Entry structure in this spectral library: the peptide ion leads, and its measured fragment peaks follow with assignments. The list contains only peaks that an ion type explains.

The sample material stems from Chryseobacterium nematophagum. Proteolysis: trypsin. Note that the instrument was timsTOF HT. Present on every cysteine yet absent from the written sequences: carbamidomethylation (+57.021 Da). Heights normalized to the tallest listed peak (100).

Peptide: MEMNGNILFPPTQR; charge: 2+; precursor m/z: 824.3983
501.274|7 = y4
598.333|100 = y5
745.400|27 = y6
773.299|6 = b7-NH3
790.322|9 = b7
858.485|31 = y7
886.381|8 = b8-NH3
971.574|5 = y8
1033.453|8 = b9-NH3
1050.476|10 = b9
1142.635|4 = y10
1387.700|4 = y12
Probability: 99%